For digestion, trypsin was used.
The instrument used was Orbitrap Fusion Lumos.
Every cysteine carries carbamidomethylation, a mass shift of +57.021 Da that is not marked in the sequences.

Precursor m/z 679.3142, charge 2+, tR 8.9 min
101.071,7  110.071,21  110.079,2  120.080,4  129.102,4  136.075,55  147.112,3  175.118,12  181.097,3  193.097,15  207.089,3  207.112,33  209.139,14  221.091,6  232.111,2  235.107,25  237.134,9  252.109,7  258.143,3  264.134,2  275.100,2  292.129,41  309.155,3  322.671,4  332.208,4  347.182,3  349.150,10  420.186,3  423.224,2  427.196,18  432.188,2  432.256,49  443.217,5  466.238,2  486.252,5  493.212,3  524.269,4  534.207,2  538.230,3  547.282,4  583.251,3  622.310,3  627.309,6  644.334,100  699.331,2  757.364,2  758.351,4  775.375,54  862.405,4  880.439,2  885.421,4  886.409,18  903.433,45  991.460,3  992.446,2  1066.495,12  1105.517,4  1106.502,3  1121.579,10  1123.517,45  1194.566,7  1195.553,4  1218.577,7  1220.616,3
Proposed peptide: YAGYQMPDGSIR
Confidence: 99%
Modified residues: none | Formula: C59H88N16O19S | Precursor error: +0.5 ppm | Intensity explained: 76% | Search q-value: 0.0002 | Observed mass: 1356.614 Da
Peak labels:
101.071,7(imm Q)  110.071,21(unassigned)  110.079,2(unassigned)  120.080,4(unassigned)  129.102,4(unassigned)  136.075,55(imm Y)  147.112,3(unassigned)  175.118,12(y1)  181.097,3(unassigned)  193.097,15(internal-GY-CO)  207.089,3(unassigned)  207.112,33(a2)  209.139,14(unassigned)  221.091,6(internal-GY)  232.111,2(unassigned)  235.107,25(b2)  237.134,9(unassigned)  252.109,7(unassigned)  258.143,3(internal-GSI)  264.134,2(a3)  275.100,2(unassigned)  292.129,41(b3)  309.155,3(unassigned)  322.671,4(y6²⁺)  332.208,4(unassigned)  347.182,3(unassigned)  349.150,10(internal-GYQ)  420.186,3(internal-AGYQ)  423.224,2(unassigned)  427.196,18(unassigned)  432.188,2(unassigned)  432.256,49(y4)  443.217,5(y8-H2O²⁺)  466.238,2(unassigned)  486.252,5(unassigned)  493.212,3(unassigned)  524.269,4(unassigned)  534.207,2(unassigned)  538.230,3(unassigned)  547.282,4(y5)  583.251,3(b5)  622.310,3(unassigned)  627.309,6(y6-NH3)  644.334,100(y6)  699.331,2(unassigned)  757.364,2(y7-H2O)  758.351,4(y7-NH3)  775.375,54(y7)  862.405,4(unassigned)  880.439,2(unassigned)  885.421,4(y8-H2O)  886.409,18(y8-NH3)  903.433,45(y8)  991.460,3(unassigned)  992.446,2(unassigned)  1066.495,12(y9)  1105.517,4(unassigned)  1106.502,3(unassigned)  1121.579,10(unassigned)  1123.517,45(y10)  1194.566,7(unassigned)  1195.553,4(unassigned)  1218.577,7(unassigned)  1220.616,3(unassigned)